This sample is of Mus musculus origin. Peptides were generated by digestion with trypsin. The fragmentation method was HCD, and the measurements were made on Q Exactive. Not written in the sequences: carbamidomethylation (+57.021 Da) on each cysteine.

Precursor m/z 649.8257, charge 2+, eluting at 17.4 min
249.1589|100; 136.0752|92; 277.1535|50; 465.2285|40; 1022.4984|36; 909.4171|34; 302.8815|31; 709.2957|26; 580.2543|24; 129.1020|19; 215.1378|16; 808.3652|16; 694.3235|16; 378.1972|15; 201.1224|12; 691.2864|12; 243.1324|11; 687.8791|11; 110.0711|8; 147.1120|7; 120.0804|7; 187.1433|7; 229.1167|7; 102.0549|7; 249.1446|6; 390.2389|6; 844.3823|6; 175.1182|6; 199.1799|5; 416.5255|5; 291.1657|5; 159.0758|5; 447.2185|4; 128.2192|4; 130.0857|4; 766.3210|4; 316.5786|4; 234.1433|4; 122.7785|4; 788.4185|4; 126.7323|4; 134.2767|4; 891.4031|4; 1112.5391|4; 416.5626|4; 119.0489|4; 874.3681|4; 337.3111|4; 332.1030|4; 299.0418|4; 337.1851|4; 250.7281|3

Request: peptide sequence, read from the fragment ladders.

Precursor record: m/z 649.8257 | charge 2+ | neutral mass 1297.637 Da.

From a start of water plus a proton (19.018), the y ions read from the C-terminal end:
y1 147.1120: +128.0942 = K
y2 234.1433: +87.0313 = S
y3 291.1657: +57.0224 = G
y4 378.1972: +87.0315 = S
y5 465.2285: +87.0313 = S
y6 580.2543: +115.0258 = a gap consistent with D
y7 709.2957: +129.0414 = E
y8 808.3652: +99.0695 = V
y9 909.4171: +101.0519 = T
y10 1022.4984: +113.0813 = L/I
Last y ion to whole peptide (MH+): 276.15 = possibly L/I + Y

The b-ion series, read from the N-terminus, with a start of 1.007 (one proton):
b2 277.1535: +276.1462 = possibly L/I + Y
b3 390.2389: +113.0854 = L/I

Reading, N- to C-terminus: <gap 276.1462>LTVE<gap 115.0258>SSGSK (unresolved stretches are given as masses). I and L are not distinguished.

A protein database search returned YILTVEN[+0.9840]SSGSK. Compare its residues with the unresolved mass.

YI accounts for the 276.1462 gap (calc. 276.147).
N[+0.9840] accounts for the 115.0258 gap (calc. 115.027).
Its calculated mass is 1297.640 Da, and the precursor gives 1297.637.

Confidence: 99%
Assigned peaks:
ion	m/z
imm. E	102.0549
y1-H2O	129.1020
y1-NH3	130.0857
imm. Y	136.0752
y1	147.1120
int LT-CO	187.1433
int TV	201.1224
int LT	215.1378
int VE	229.1167
y2	234.1433
a2	249.1589
b2	277.1535
y3	291.1657
y4	378.1972
b3	390.2389
y5-H2O	447.2185
y5	465.2285
y6	580.2543
y7-H2O	691.2864
y7	709.2957
y8	808.3652
y9-H2O	891.4031
y9	909.4171
y10	1022.4984